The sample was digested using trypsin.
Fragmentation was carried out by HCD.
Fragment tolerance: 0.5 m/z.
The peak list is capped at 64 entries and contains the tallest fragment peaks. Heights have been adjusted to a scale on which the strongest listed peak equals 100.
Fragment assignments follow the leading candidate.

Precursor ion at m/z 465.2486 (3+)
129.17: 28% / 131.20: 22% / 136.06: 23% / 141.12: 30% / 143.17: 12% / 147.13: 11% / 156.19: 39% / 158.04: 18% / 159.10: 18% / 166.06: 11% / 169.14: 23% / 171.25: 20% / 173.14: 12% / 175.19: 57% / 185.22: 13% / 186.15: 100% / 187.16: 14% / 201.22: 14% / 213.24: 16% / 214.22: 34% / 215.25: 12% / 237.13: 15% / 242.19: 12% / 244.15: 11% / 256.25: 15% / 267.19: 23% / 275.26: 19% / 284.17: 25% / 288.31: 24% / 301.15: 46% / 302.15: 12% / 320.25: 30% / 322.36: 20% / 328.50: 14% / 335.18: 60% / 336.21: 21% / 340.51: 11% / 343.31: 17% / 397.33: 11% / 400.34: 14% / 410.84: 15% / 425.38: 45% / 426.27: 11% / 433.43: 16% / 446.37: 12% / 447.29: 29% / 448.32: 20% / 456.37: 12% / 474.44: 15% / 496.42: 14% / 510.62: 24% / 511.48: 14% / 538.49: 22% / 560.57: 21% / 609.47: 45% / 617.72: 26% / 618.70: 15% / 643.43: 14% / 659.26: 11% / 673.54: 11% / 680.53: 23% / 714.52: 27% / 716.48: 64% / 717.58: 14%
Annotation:
175.19: y1
288.31: y2
301.15: b2
322.36: b5++
400.34: b3
425.38: y3
426.27: y3 13C
433.43: y8++
538.49: y4
609.47: y5
643.43: b5
680.53: y6
Top candidate: YHVENAAALHLR, 0.99
Modified residues: none
Elemental formula: C62H96N20O17
Calculated mass: 1392.7262 Da
Error: -1.6 ppm
Intensity explained: 23%
Protein: Protein kinase domain-containing protein (DR_2546, Q9RRE6)
Protein positions: 497-508
Observed mass: 1392.724 Da
Order not shown by the fragments: Y1-H2